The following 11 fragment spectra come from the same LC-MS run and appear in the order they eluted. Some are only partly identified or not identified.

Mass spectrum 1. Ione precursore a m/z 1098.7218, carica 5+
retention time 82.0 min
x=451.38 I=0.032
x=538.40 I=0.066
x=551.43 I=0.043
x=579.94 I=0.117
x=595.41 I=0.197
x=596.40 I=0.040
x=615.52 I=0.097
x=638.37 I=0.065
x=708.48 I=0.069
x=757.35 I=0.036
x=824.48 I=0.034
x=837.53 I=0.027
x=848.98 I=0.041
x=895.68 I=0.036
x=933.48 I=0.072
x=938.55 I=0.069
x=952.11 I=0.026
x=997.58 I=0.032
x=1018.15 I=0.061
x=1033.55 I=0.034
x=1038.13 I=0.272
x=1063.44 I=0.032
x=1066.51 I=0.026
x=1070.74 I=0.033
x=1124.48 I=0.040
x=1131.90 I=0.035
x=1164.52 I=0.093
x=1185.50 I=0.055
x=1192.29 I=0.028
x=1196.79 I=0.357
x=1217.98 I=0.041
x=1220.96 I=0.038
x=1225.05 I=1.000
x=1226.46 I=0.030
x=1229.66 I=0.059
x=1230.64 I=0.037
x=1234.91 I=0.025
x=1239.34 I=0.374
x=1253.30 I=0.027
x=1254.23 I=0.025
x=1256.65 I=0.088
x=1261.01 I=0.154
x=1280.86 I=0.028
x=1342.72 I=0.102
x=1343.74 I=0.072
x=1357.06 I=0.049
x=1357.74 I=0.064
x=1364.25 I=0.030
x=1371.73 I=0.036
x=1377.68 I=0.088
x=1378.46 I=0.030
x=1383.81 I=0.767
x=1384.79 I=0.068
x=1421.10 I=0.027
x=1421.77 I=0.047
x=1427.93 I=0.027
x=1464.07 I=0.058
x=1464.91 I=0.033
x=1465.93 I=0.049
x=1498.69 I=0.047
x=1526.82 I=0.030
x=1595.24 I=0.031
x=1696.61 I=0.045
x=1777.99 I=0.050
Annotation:
y(1): 451.38
y(2): 538.40
y(3): 595.41
y(4): 708.48
y(5): 837.53
y(6): 997.58
b(3): 638.37
b(4): 824.48
b(5): 938.55
b(7)++: 579.94
b(8): 1229.66
b(8)++: 615.52
b(9): 1342.72
b(19)++: 1253.30
b(21)++: 1526.82
b(22)++: 1595.24
y(31)-H2O+++ or y(31)-NH3+++: 1377.68
y(3) isotope: 596.40
b(8) isotope: 1230.64
b(9) isotope: 1343.74
Peptide candidates:
* (tmtpro)-GYIWNYGAIPQTWEDPGHN(deam)DK(tmtpro)HTGC(cam)C(cam)GDNDPIDVC(cam)EIGSK(tmtpro) 55%
* (tmtpro)-GYIWNYGAIPQTWEDPGHNDK(tmtpro)HTGC(cam)C(cam)GDN(deam)DPIDVC(cam)EIGSK(tmtpro) 10%
* (tmtpro)-GYIWNYGAIPQ(deam)TWEDPGHNDK(tmtpro)HTGC(cam)C(cam)GDNDPIDVC(cam)EIGSK(tmtpro) 10%
* another sequence or form 25%
Observed mass: 5488.573 Da

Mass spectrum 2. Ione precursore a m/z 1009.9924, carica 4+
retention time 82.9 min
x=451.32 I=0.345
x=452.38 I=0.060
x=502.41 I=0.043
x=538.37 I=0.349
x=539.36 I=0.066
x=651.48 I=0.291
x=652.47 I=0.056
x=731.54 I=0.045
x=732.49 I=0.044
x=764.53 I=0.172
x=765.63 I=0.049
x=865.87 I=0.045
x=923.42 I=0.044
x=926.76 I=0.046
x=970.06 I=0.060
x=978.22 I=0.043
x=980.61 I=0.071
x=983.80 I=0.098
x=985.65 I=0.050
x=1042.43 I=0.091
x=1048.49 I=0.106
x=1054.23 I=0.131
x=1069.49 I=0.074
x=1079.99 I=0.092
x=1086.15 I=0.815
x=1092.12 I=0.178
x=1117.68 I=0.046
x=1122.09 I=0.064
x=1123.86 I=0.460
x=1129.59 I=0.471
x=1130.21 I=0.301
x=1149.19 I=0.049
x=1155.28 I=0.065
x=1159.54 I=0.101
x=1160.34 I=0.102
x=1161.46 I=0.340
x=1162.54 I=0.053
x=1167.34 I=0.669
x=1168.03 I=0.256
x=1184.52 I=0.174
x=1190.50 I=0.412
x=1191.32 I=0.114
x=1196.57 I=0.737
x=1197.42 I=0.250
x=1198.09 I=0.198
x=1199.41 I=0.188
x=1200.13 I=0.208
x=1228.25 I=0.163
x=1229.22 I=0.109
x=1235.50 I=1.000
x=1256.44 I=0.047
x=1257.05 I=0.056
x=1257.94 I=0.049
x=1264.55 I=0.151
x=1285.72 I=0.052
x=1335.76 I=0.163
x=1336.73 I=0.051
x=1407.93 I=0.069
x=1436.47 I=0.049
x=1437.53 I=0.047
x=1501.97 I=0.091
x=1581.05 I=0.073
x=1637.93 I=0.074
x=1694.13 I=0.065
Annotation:
y(1): 451.32
y(2): 538.37
y(3): 651.48
y(4): 764.53
y(21)++: 1160.34
b(17)++: 1199.41
b(18)++: 1228.25
b(21)++: 1335.76
b(23)++: 1407.93
b(24)++: 1436.47
b(25)++: 1501.97
b(17)-H2O++: 1190.50
y(1) isotope: 452.38
y(2) isotope: 539.36
y(3) isotope: 652.47
y(4) isotope: 765.63
Peptide candidates:
* (tmtpro)-EC(cam)EN(deam)C(cam)DC(cam)LQGFQLTHSLGGGTGSGMGTLLISK(tmtpro) 50%
* (tmtpro)-EC(cam)ENC(cam)DC(cam)LQ(deam)GFQLTHSLGGGTGSGMGTLLISK(tmtpro) 15%
* (tmtpro)-EC(cam)ENC(cam)DC(cam)LQGFQ(deam)LTHSLGGGTGSGMGTLLISK(tmtpro) 10%
* another sequence or form 25%
Observed mass: 4035.940 Da

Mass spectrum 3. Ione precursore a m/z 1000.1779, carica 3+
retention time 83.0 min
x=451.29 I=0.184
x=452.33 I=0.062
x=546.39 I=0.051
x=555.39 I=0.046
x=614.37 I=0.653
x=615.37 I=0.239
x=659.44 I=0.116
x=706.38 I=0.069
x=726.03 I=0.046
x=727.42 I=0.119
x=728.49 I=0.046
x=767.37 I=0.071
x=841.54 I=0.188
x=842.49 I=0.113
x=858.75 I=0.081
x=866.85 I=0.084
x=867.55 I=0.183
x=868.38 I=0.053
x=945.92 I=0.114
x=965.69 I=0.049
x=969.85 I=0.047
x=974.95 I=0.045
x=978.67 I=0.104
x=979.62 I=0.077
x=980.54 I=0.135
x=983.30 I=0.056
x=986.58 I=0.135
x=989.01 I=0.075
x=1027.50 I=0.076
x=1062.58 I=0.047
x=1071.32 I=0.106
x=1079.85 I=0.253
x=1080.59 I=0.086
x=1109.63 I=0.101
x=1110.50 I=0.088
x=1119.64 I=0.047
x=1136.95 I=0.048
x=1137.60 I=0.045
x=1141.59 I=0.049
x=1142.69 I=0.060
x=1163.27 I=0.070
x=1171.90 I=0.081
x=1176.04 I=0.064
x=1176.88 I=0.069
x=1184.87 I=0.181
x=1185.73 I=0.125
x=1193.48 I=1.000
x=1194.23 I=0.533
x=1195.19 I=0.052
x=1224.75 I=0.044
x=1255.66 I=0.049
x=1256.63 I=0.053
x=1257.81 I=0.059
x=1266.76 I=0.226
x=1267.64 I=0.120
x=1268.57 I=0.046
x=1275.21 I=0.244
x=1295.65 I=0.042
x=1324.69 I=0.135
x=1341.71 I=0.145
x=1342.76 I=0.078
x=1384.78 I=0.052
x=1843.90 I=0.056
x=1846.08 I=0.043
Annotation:
y(1): 451.29
y(2): 614.37
y(3): 727.42
y(4): 841.54
y(5): 1027.50
y(6): 1141.59
y(7): 1255.66
y(8): 1384.78
y(12)++: 866.85
y(13)++: 945.92
b(1): 452.33
b(4): 767.37
b(7): 1109.63
b(8): 1266.76
b(15)++: 986.58
b(16)++: 1079.85
b(18)++: 1193.48
a(9): 1295.65
y(2) isotope: 615.37
y(3) isotope: 728.49
y(4) isotope: 842.49
b(7) isotope: 1110.50
b(8) isotope: 1267.64
Peptide candidates:
* (tmtpro)-FDEATQLR(cit)GGSFENNWNIYK(tmtpro) 85%
* another sequence or form 15%
Calculated monoisotopic mass: 2997.5118 Da
Backbone bonds with an ion: 12 of 19
Protein's organism: Homo sapiens
Observed mass: 2997.512 Da
Residues whose order the peaks leave open: D2-A4, T5-L7, G9-F12

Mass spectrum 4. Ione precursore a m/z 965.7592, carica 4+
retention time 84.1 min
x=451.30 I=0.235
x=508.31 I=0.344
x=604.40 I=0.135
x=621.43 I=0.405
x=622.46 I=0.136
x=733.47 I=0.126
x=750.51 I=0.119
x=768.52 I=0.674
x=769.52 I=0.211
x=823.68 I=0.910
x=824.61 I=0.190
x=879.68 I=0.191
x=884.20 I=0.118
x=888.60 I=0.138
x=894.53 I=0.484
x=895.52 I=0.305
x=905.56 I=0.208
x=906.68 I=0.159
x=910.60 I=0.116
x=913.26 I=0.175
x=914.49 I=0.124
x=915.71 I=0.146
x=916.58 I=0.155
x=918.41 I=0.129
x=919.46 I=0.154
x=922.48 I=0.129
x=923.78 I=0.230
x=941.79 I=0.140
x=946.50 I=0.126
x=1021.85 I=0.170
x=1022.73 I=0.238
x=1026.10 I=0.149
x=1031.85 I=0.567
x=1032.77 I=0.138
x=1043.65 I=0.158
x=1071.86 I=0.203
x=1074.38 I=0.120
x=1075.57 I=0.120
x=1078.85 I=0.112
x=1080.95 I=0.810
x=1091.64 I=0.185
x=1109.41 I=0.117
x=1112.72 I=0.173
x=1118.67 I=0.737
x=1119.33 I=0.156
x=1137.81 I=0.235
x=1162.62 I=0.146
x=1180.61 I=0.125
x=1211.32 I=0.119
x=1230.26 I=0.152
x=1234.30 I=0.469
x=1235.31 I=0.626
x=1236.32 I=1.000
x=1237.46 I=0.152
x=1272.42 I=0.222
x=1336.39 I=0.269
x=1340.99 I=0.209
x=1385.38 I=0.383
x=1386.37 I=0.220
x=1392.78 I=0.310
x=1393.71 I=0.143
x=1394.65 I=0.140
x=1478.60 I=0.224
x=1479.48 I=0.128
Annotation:
y(1): 451.30
y(2): 508.31
y(3): 621.43
y(4): 768.52
y(5): 905.56
y(6): 1091.64
y(12)++: 910.60
y(15)+++: 823.68
y(17)++: 1340.99
y(17)+++: 894.53
b(3): 604.40
b(4): 733.47
b(6): 919.46
b(9): 1180.61
b(11): 1392.78
b(12)++: 913.26
b(20)++: 1385.38
b(22)+++: 1031.85
y(4)-H2O: 750.51
b(8)-H2O: 1075.57
b(9)-H2O: 1162.62
y(3) isotope: 622.46
y(4) isotope: 769.52
b(11) isotope: 1393.71
Peptide candidates:
* (tmtpro)-SLVESVSSSPN(deam)K(tmtpro)ESNEEEQVWHFLGK(tmtpro) 85%
* (tmtpro)-SLVESVSSSPNK(tmtpro)ESN(deam)EEEQVWHFLGK(tmtpro) 5%
Calculated monoisotopic mass: 3859.0097 Da
Backbone bonds with an ion: 13 of 25
Protein's organism: Homo sapiens
Observed mass: 3859.008 Da
Residues whose order the peaks leave open: S1-V3, S5-V6, P10-N11, E13-S14, N15-V20

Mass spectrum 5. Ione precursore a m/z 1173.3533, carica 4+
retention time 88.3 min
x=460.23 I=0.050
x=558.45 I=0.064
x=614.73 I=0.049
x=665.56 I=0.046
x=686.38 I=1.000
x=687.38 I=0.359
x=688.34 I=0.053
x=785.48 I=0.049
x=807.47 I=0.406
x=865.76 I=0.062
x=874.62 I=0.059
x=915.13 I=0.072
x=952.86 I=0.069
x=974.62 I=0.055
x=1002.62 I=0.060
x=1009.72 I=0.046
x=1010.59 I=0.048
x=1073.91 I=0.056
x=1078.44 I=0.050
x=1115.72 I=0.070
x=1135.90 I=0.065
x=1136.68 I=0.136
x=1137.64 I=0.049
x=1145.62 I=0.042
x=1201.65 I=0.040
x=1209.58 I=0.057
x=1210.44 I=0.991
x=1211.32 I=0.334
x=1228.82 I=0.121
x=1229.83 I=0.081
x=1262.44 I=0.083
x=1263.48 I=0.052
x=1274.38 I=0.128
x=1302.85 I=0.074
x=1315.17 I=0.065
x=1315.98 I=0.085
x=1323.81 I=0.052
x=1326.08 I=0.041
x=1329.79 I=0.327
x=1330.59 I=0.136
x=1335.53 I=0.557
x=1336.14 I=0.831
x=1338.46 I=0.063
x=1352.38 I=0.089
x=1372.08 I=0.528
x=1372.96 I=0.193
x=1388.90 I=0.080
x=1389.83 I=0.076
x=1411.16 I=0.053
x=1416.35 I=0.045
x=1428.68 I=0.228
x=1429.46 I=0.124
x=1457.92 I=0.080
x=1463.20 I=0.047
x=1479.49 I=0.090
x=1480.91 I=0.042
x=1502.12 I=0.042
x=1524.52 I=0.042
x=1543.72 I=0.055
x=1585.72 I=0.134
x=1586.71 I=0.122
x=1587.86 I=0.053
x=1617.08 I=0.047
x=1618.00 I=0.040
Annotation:
y(4): 460.23
y(6): 686.38
y(7): 785.48
y(21)++: 1352.38
y(22)++: 1416.35
y(23)++: 1480.91
y(24)++: 1524.52
y(26)++: 1617.08
b(6): 874.62
b(7): 1002.62
b(8): 1115.72
b(9): 1228.82
b(10): 1329.79
b(11): 1457.92
b(17)++: 1210.44
b(20)++: 1372.08
b(21)++: 1428.68
b(23)++: 1543.72
y(6) isotope: 687.38
b(9) isotope: 1229.83
b(10) isotope: 1330.59
Peptide candidates:
* (tmtpro)-SLAANLQLLTQGQSEQK(tmtpro)PLILTEDDDEDDDVPEGVER at M+1 85%
* another sequence or form 15%
Calculated monoisotopic mass: 4688.3802 Da
Backbone bonds with an ion: 17 of 36
Protein's organism: Homo sapiens
Observed mass: 4689.384 Da (M+1 peak)
Residues whose order the peaks leave open: S1-L6, G12-Q13, P18-I20, T22-E23, D24-D30, P32-E33, G34-R37

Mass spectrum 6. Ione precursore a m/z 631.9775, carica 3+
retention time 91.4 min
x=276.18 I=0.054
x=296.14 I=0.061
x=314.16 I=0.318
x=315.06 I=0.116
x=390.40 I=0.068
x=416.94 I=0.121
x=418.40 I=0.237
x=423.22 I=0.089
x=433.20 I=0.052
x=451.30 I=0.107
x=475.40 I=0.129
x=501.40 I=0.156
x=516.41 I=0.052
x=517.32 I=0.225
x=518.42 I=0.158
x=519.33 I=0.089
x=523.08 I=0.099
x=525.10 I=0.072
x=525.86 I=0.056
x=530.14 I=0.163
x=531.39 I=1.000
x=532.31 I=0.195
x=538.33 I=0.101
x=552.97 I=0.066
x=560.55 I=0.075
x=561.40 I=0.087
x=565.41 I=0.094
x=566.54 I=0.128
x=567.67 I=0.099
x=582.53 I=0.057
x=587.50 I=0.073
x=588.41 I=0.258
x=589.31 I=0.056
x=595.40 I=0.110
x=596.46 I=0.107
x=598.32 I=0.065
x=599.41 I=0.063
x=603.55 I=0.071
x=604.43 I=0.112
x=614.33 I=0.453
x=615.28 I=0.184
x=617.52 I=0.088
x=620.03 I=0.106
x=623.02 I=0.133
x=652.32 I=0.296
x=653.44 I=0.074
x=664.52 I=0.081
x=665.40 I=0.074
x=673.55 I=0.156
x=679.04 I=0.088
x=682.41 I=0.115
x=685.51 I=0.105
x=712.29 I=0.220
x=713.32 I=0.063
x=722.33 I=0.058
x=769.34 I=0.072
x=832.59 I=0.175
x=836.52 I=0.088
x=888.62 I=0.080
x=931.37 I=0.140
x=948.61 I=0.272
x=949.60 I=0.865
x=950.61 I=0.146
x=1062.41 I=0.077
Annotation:
y(2): 276.18
y(3): 423.22
y(4): 538.33
y(5): 595.40
y(6): 652.32
y(8): 931.37
y(9): 1062.41
y(12)++: 682.41
b(1): 418.40
b(2): 531.39
b(4): 685.51
b(5): 832.59
b(10)++: 679.04
a(1): 390.40
b(2) isotope: 532.31
y(6) isotope: 653.44
Peptide candidates:
* (tmtpro)-IIPGFMC(triox)QGGDFTR 90%
Calculated monoisotopic mass: 1892.9085 Da
Backbone bonds with an ion: 10 of 13
Observed mass: 1892.911 Da
Residues whose order the peaks leave open: P3-G4, C7-Q8, T13-R14

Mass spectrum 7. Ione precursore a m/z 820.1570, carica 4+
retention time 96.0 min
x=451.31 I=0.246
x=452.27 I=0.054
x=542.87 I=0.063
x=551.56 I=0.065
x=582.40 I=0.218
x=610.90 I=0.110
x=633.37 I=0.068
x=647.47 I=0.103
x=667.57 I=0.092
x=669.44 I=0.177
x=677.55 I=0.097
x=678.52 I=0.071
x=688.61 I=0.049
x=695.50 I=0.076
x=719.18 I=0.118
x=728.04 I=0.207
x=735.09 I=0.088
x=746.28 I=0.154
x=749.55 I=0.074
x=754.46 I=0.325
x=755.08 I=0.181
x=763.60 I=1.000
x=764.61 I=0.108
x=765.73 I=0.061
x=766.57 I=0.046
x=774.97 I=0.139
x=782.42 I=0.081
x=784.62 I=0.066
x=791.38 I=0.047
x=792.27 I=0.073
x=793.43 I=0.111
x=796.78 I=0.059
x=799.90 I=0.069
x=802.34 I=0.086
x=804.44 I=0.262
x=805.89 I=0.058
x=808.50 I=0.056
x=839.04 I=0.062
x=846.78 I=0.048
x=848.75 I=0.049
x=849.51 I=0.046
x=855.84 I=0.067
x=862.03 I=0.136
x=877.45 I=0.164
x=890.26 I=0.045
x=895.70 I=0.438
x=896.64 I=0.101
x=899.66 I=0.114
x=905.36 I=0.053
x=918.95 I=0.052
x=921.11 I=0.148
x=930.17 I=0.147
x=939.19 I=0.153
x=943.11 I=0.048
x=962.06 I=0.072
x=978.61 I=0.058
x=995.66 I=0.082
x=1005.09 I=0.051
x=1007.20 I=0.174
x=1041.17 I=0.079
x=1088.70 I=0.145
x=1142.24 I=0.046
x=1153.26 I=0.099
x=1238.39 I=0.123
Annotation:
y(1): 451.31
y(2): 582.40
y(3): 695.50
y(5): 995.66
y(9)++: 735.09
y(10)++: 791.38
y(12)++: 921.11
y(14)++: 1007.20
y(15)++: 1088.70
y(16)++: 1153.26
y(18)++: 1238.39
b(8)++: 633.37
b(13)++: 905.36
b(14)++: 962.06
b(17)++: 1142.24
b(19)+++: 862.03
b(20)+++: 899.66
Peptide candidates:
* (tmtpro)-M(ox)VHN(deam)GIEYGDMQLIC(cam)EAYHLMK(tmtpro) 85%
* another sequence or form 15%
Calculated monoisotopic mass: 3276.5937 Da
Backbone bonds with an ion: 12 of 21
Protein's organism: Homo sapiens
Observed mass: 3276.599 Da
Residues whose order the peaks leave open: M1-N4, G5-I6, G9-D10, M11-Q12, C15-A17, Y18-H19

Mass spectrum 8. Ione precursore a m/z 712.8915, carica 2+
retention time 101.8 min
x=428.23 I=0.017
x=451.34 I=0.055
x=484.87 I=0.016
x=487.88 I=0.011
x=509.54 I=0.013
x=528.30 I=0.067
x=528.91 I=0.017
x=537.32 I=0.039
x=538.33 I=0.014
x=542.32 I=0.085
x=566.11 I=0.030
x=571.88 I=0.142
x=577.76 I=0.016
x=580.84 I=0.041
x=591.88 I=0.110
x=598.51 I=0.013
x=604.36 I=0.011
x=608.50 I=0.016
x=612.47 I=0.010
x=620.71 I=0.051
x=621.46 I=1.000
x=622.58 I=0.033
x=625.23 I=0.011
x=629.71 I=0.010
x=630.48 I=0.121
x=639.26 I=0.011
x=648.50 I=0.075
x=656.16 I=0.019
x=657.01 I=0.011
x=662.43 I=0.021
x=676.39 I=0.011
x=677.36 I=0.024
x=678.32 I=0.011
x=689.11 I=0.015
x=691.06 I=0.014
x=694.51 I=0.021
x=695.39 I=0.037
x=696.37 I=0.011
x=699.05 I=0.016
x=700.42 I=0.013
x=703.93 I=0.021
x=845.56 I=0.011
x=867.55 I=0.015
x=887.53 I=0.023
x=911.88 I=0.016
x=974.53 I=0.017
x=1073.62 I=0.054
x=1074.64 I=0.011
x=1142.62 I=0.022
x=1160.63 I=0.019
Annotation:
y(4): 451.34
b(3): 677.36
b(5): 887.53
b(7): 1073.62
b(8)-H2O: 1142.62
parent-H2O++: 703.93
b(3) isotope: 678.32
b(7) isotope: 1074.64
Peptide candidates:
* (tmtpro)-WEGPLSVSVF 90%
Calculated monoisotopic mass: 1423.7672 Da
Backbone bonds with an ion: 4 of 9
Protein's organism: Homo sapiens
Observed mass: 1423.768 Da
Residues whose order the peaks leave open: W1-G3, P4-L5, S8-F10

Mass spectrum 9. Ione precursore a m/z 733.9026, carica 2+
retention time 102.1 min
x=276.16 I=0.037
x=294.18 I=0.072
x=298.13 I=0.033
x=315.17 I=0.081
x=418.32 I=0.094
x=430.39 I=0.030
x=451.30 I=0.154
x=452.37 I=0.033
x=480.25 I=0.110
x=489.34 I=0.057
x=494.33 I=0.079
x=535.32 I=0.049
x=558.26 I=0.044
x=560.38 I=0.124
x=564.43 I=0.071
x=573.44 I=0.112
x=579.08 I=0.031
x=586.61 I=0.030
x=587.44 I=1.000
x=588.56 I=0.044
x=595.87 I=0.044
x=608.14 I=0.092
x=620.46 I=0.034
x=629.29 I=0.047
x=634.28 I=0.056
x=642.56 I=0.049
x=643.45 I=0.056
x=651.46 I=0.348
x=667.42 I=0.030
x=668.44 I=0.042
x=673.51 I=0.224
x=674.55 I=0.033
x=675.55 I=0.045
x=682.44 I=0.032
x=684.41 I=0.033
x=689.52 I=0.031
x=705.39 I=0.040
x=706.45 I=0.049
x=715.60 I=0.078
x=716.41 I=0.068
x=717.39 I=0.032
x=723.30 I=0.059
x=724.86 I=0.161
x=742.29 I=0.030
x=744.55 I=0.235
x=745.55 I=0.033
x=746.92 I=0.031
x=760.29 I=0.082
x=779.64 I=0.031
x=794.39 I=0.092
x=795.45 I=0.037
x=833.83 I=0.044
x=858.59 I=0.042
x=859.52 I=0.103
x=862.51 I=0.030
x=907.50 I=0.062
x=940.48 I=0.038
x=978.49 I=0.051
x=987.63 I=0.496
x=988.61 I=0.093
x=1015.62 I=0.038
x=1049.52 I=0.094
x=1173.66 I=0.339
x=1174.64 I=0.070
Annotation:
y(2): 294.18
y(3): 480.25
y(4): 608.14
y(5): 723.30
y(6): 794.39
y(7): 907.50
y(8): 978.49
y(9): 1049.52
b(1): 418.32
b(2): 489.34
b(3): 560.38
b(4): 673.51
b(5): 744.55
b(6): 859.52
b(7): 987.63
b(8): 1173.66
y(2)-H2O: 276.16
y(5)-H2O: 705.39
parent-H2O++: 724.86
b(4) isotope: 674.55
b(5) isotope: 745.55
y(6) isotope: 795.45
b(7) isotope: 988.61
b(8) isotope: 1174.64
Peptide candidates:
* (tmtpro)-LAALADQWQF 99%
Calculated monoisotopic mass: 1465.7890 Da
Backbone bonds with an ion: 8 of 9
Protein's organism: Homo sapiens
Observed mass: 1465.791 Da
Residues whose order the peaks leave open: Q9-F10

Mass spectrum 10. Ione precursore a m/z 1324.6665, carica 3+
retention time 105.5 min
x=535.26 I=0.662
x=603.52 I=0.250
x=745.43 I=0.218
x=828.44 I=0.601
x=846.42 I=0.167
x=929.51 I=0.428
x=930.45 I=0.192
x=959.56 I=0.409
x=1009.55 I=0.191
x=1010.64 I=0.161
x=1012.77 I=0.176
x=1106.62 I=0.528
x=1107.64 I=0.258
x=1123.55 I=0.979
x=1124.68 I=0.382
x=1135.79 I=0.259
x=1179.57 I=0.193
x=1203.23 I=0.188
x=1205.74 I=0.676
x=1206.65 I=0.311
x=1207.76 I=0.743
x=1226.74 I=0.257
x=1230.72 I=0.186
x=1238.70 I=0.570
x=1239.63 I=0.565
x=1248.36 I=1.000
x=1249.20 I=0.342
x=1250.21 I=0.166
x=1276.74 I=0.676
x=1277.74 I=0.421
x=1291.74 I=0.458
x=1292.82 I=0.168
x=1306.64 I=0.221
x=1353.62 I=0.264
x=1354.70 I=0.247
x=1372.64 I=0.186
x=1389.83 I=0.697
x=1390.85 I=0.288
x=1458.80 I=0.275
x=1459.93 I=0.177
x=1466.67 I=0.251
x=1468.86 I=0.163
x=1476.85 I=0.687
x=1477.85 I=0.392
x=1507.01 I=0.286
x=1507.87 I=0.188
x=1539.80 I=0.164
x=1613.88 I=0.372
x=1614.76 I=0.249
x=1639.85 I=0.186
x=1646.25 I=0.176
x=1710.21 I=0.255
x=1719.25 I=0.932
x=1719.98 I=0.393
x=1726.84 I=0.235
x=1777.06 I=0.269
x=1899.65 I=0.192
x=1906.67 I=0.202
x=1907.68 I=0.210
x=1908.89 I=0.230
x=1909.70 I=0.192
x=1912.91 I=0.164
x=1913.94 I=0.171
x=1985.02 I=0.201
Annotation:
y(6): 828.44
y(7): 929.51
y(9): 1123.55
y(10): 1238.70
y(11): 1353.62
y(12): 1466.67
y(14): 1726.84
y(16): 1912.91
y(20)++: 1135.79
y(22)++: 1248.36
y(23)++: 1291.74
y(27)++: 1507.01
y(31)++: 1719.25
b(2): 535.26
b(4): 745.43
b(5): 846.42
b(6): 959.56
b(7): 1106.62
b(8): 1205.74
b(8)++: 603.52
b(9): 1276.74
b(10): 1389.83
b(11): 1476.85
b(20)++: 1179.57
b(28)++: 1646.25
b(11)-H2O: 1458.80
y(29)++ or y(13): 1613.88
y(7) isotope: 930.45
b(7) isotope: 1107.64
y(9) isotope: 1124.68
b(8) isotope: 1206.65
b(9) isotope: 1277.74
y(11) isotope: 1354.70
b(10) isotope: 1390.85
b(11)-H2O isotope: 1459.93
b(11) isotope: 1477.85
y(16) isotope: 1913.94
Peptide candidates:
* (tmtpro)-DDPITLFVALSPQGTAQGELFLDDGHTFNYQTR at M+1 98%
Calculated monoisotopic mass: 3969.9710 Da
Backbone bonds with an ion: 20 of 32
Protein's organism: Homo sapiens
Observed mass: 3970.978 Da (M+1 peak)
Residues whose order the peaks leave open: D1-D2, P3-I4, P12-Q13, G14-Q17, G18-E19, G25-H26, N29-R33

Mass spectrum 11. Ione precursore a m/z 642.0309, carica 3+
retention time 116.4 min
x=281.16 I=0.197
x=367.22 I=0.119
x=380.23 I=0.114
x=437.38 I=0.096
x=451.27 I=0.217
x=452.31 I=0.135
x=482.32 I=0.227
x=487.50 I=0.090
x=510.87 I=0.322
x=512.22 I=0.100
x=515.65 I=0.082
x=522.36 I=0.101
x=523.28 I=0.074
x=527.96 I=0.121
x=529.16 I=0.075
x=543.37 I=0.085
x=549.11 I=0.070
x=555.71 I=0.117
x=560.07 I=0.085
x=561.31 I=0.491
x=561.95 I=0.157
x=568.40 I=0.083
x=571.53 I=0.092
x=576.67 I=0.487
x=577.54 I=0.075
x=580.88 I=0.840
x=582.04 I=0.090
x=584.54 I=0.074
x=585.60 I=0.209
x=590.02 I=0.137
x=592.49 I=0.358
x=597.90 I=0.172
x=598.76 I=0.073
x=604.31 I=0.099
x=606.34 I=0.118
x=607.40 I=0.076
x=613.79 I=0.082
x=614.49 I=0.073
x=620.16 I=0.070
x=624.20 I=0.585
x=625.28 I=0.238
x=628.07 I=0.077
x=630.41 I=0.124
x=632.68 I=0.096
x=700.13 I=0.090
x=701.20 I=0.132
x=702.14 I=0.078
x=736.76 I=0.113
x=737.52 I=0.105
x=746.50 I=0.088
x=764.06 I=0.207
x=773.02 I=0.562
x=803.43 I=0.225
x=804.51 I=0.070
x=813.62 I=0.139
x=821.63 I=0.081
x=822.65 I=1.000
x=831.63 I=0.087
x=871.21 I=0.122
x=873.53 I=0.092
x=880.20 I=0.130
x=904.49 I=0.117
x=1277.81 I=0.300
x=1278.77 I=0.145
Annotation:
y(2): 281.16
y(3): 380.23
y(7): 746.50
y(8): 803.43
y(9): 904.49
b(5): 873.53
b(6)++: 510.87
b(7)++: 561.31
b(8)++: 590.02
b(9): 1277.81
b(12)++: 773.02
b(13)++: 822.65
b(14)++: 880.20
b(8)-H2O++: 580.88
b(12)-H2O++: 764.06
b(13)-H2O++: 813.62
b(14)-H2O++: 871.21
y(8) isotope: 804.51
b(9) isotope: 1278.77
Peptide candidates:
* (tmtpro)-VILQDFTGVPAVVDF 90%
Calculated monoisotopic mass: 1923.0678 Da
Backbone bonds with an ion: 8 of 14
Protein's organism: Homo sapiens
Observed mass: 1923.071 Da
Residues whose order the peaks leave open: V1-D5, P10-V12

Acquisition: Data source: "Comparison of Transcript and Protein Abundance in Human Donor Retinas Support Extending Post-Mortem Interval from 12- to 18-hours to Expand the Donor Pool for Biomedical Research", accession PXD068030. Biological source: Homo sapiens. Experimental condition: material: retina (macular punch inferior to fovea); mixed in multiplex: post-mortem interval 12 h and 18 h, 7 donors; fraction: high pH fraction 29% acetonitrile. The enzyme used for digestion was trypsin. Acquisition: CID on Orbitrap Eclipse. The fragment scans are low resolution (about ±0.5 m/z).